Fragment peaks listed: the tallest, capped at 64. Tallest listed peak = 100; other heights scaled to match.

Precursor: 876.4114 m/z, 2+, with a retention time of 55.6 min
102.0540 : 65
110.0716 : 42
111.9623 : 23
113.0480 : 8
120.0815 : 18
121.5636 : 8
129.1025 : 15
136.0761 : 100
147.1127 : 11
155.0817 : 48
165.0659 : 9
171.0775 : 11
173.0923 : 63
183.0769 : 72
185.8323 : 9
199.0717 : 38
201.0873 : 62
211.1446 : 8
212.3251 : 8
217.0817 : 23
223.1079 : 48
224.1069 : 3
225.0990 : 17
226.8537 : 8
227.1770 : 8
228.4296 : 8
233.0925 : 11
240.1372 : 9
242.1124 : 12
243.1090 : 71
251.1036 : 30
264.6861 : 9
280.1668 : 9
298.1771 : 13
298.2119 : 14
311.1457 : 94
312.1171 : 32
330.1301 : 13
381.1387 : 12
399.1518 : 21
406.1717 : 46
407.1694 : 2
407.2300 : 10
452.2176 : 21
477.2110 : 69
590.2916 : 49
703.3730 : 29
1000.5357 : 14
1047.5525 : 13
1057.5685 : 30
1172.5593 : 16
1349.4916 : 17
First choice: EAESYDGPSIIIAYSH
Reliability: secure, 99%
Runners-up: none in contention
PTMs: none | Formula: C78H114N18O28 | Intensity explained: 75% | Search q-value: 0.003 | Observed mass: 1750.808 Da | Peptide ends: one end was not made by the enzyme
Ion assignments: 102.05 -> a1, 110.07 -> imm(H), 136.08 -> imm(Y), 155.08 -> internal GP, 173.09 -> a2, 183.08 -> b2-H2O, 199.07 -> internal ES-H2O, 201.09 -> b2, 217.08 -> internal ES, 223.11 -> internal SY-CO, 225.10 -> y2-H2O, 227.18 -> internal II, 233.09 -> internal SY-H2O, 242.11 -> internal GPS, 243.11 -> y2, 251.10 -> internal SY, 280.17 -> internal PSI-H2O, 298.18 -> internal PSI, 298.21 -> internal IIA, 312.12 -> b3-H2O, 330.13 -> b3, 399.15 -> b4-H2O, 406.17 -> y3, 477.21 -> y4, 590.29 -> y5, 703.37 -> y6, 1000.54 -> y9, 1057.57 -> y10

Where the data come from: Conditions of this sample: organism: Treponema pedis; material: cell pellet. Cleaved with trypsin. Instrument for these spectra: Q Exactive.